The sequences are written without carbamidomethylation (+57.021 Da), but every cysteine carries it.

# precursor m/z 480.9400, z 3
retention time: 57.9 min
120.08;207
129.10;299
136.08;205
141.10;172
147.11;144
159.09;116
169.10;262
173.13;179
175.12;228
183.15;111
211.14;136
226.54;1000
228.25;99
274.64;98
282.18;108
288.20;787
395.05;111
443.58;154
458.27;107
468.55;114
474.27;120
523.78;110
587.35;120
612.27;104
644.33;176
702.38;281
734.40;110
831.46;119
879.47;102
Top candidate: LPALSEKDIADLR
Confidence: very high
Other candidates: none
Formula: C63H109N17O21; Calculated monoisotopic mass: 1439.7984 Da; Matched intensity: 34%; Backbone bonds with an ion: 8 of 12; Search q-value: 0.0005; Protein match: Pyruvate kinase (FOMPIDRAFT_87594, S8EID1); Cleavage: one end was not made by the enzyme; Order not fixed by the main ion series: L1-P2, S5-K7, A10-D11
Ions assigned:
288.20,y2
702.38,y6
175.12,y1
211.14,b2
474.27,y4
587.35,y5
183.15,a2
523.78,y9^2
282.18,b3

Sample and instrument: Organism: Fomitopsis pinicola. Digestion enzyme: trypsin. The measurements were made on Orbitrap Exploris 480.